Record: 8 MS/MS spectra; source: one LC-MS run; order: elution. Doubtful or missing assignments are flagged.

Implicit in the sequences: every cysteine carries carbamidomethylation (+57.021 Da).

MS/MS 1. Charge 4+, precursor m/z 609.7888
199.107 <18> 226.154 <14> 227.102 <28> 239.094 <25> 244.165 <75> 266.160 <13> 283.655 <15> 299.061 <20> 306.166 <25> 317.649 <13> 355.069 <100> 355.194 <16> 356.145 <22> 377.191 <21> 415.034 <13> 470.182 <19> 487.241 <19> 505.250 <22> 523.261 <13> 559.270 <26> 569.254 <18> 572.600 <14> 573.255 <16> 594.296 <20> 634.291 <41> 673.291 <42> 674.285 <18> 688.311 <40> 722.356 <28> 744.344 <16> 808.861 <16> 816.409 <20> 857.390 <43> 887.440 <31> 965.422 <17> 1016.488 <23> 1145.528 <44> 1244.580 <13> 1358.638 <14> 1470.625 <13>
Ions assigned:
  244.165 y2 +PK
  559.270 y5 +GEE
  688.311 y6 +E
  816.409 y7 +K
  887.440 y8 +A
  1016.488 y9 +E
  1145.528 y10 +E
  1358.638 y12 +NV
  744.344 y13 2+ +E
  808.861 y14 2+ +E
  857.390 y15 2+ +P
  266.160 b2 +HK
  523.261 b4 +QE
  594.296 b5 +A
  722.356 b6 +Q
  226.154 y2-H2O
  355.194 y3-H2O
  377.191 b3-NH3
  505.250 b4-H2O
  199.107 PE-CO internal
  227.102 PE internal
  356.145 PEE internal
  470.182 PEEN internal
  569.254 PEENV internal
Sequences that fit:
* HKQEAQPEENVEEAKEGEEPK selected as M+1, near certain, 99%
Modifications: none
Molecular formula: C101H159N29O41
Order taken from the database: H1-K2, Q3-E4, N10-V11, G17-E19, P20-K21

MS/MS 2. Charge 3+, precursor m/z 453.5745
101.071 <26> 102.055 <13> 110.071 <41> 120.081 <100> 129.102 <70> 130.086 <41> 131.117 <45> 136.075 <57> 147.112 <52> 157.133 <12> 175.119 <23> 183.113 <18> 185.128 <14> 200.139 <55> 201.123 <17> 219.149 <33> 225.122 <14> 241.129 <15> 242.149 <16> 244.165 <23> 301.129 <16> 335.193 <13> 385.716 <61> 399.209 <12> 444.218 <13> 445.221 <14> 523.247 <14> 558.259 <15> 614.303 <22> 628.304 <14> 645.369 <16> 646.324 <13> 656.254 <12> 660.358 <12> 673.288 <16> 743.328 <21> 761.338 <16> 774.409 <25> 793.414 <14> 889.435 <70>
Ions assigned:
  147.112 y1 +K
  645.369 y5
  774.409 y6 +E
  889.435 y7 +D
  445.221 y7 2+
  242.149 b2 +LQ
  129.102 y1-H2O
  130.086 y1-NH3
  614.303 y10-NH3 2+
  225.122 b2-NH3
  101.071 immonium Q
  102.055 immonium E
Sequences that fit:
* LQNIDENRIDK selected as M+1, near certain, 99%
Modifications: none
Molecular formula: C56H96N18O21
Order taken from the database: L1-Q2, N3-I4, N7-D10

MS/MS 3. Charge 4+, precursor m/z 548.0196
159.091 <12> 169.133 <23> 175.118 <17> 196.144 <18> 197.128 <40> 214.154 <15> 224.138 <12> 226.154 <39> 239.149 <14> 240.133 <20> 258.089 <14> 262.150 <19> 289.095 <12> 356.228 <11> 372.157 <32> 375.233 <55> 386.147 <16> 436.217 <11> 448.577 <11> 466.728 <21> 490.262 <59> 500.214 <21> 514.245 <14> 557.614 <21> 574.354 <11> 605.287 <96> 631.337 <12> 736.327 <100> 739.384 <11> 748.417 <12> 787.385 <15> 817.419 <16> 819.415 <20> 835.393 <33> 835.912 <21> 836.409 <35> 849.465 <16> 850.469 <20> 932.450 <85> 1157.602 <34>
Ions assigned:
  175.118 y1 +R
  262.150 y2 +S
  375.233 y3 +L
  490.262 y4 +D
  605.287 y5 +D
  736.327 y6 +M
  835.393 y7 +V
  932.450 y8 +P
  466.728 y8 2+
  1157.602 y10 +PK
  787.385 y13 2+ +CQK
  835.912 y14 2+ +P
  557.614 y14 3+
  224.138 b2-H2O
  372.157 b3-NH3
  500.214 b4-H2O
  214.154 a2
  169.133 PV-CO internal
  197.128 PV internal
  226.154 KP internal
  258.089 PC internal
  289.095 CQ internal
  386.147 PCQ internal
  514.245 PCQK internal
  836.409 y14 2+ isotope
Sequences that fit:
* QLM[Oxidation]EPCQKPKPVMDDLSR selected as M+1, near certain, 98%
Modifications: oxidation on M3
Molecular formula: C91H154N26O30S3
Order taken from the database: Q1-E4, C6-K8, P9-K10

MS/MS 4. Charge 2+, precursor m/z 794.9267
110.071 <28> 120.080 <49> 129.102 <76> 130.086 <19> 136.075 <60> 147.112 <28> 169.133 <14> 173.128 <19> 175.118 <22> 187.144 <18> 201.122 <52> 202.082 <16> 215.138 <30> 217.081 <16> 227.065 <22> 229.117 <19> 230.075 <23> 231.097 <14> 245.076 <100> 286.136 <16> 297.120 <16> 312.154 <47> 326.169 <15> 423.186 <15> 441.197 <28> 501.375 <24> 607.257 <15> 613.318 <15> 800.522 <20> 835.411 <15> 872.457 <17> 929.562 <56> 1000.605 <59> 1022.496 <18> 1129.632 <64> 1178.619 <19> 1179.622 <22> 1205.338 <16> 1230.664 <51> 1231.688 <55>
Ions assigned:
  147.112 y1 +K
  501.375 y4 +LLK
  800.522 y7 +AVE
  929.562 y8 +E
  1000.605 y9 +A
  245.076 b2 +ED
  129.102 y1-H2O
  130.086 y1-NH3
  227.065 b2-H2O
  441.197 b4-H2O
  217.081 a2
Sequences that fit:
* EDITEAEAVELLKK selected as M+1, near certain, 99%
Modifications: none
Molecular formula: C69H118N16O26
Order taken from the database: E1-D2, I3-E5, A8-E10, L11-K13

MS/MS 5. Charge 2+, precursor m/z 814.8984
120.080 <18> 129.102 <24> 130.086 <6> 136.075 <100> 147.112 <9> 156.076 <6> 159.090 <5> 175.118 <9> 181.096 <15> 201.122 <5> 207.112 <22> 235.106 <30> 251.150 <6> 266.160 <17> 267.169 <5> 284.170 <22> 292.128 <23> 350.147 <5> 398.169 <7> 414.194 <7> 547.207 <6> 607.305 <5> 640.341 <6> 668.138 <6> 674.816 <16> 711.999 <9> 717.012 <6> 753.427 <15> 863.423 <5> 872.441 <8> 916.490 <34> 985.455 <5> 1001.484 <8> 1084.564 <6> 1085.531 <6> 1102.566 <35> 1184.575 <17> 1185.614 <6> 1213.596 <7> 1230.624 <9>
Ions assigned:
  147.112 y1 +K
  284.170 y2 +H
  640.341 y5 +DQI
  753.427 y6 +L
  916.490 y7 +Y
  1102.566 y8 +W
  1230.624 y9 +Q
  235.106 b2 +YA
  398.169 b3 +Y
  129.102 y1-H2O
  130.086 y1-NH3
  266.160 y2-H2O
  1084.564 y8-H2O
  1085.531 y8-NH3
  1213.596 y9-NH3
  607.305 y9-NH3 2+
  207.112 a2
  251.150 IH internal
  292.128 YQ internal
  350.147 WY internal
  136.075 immonium Y
  159.090 immonium W
Sequences that fit:
* YAYQWYLDQIHK selected as M+1, near certain, 99%
Modifications: none
Molecular formula: C79H106N18O20
Order taken from the database: Y1-A2, D8-I10

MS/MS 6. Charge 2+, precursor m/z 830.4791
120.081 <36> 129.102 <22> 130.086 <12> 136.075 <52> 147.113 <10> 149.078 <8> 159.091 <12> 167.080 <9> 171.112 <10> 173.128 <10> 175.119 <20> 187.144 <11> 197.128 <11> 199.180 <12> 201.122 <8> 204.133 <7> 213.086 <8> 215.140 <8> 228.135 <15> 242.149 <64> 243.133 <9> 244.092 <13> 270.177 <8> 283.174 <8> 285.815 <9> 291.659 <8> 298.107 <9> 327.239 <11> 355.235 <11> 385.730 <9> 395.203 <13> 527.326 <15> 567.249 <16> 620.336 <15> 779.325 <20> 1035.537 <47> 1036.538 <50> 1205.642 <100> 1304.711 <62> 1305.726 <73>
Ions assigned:
  175.119 y1 +R
  620.336 y6
  1035.537 y10
  1205.642 y12 +GI
  1304.711 y13 +V
  242.149 b3 +GAL
  355.235 b4 +I
  327.239 a4
  1036.538 y10 isotope
  1305.726 y13 isotope
Sequences that fit:
* GALIVGITNTVGSTISR selected as M+1, very likely, 90%
Modifications: none
Molecular formula: C71H127N21O24
Order taken from the database: G1-L3, G6-I7, T8-V11, G12-S16

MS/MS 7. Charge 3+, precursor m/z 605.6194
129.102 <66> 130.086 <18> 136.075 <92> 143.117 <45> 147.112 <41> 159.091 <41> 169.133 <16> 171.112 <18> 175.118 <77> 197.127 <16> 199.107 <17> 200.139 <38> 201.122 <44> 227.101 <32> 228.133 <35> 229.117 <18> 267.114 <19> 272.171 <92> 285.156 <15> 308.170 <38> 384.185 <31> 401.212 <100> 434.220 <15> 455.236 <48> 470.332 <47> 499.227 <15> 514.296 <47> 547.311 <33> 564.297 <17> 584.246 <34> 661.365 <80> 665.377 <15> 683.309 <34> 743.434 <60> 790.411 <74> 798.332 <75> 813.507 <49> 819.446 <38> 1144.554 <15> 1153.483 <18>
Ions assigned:
  175.118 y1 +R
  401.212 y3 +PE
  514.296 y4 +L
  661.365 y5 +F
  790.411 y6 +E
  584.246 b5
  683.309 b6 +V
  798.332 b7 +D
  1153.483 b10 +PEE
  384.185 y3-NH3
  499.227 DHFV internal
Sequences that fit:
* SPDHFVDPEEFLPER selected as M+1, near certain, 99%
Modifications: none
Molecular formula: C82H116N20O27
Order taken from the database: S1-F5, P8-E9, P13-E14

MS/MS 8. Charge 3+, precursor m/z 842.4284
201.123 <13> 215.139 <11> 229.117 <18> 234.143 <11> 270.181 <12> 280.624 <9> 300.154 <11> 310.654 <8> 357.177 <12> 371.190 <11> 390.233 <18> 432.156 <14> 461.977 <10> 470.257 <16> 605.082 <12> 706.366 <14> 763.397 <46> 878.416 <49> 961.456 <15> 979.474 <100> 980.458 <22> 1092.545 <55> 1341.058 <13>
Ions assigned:
  234.143 y2 +SK
  390.233 y4 +GV
  706.366 y7 +TNT
  763.397 y8 +G
  878.416 y9 +D
  979.474 y10 +T
  1092.545 y11 +L
  270.181 b3 +GIV
  470.257 b5 +EA
  961.456 y10-H2O
  201.123 VE-CO internal
  215.139 LT internal
  229.117 VE internal
  300.154 VEA internal
Sequences that fit:
* GIVEAINTTSM[Oxidation]WLLTDGTNTGVSK selected as M+1, likely, 80%
* GIVEAINTTSMW[Oxidation]LLTDGTNTGVSK selected as M+1, long shot, 10%
The site of the modification is ambiguous.

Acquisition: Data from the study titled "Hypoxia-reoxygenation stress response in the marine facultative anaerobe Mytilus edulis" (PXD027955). The sample was prepared from Mytilus edulis. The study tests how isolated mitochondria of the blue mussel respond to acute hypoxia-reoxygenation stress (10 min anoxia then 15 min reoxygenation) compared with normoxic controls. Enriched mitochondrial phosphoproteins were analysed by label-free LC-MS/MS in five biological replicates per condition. The sample: material: digestive gland mitochondria; extract: phosphoprotein enrichment; treatment: normoxic control. Cleaved with trypsin. Which instrument? Q Exactive.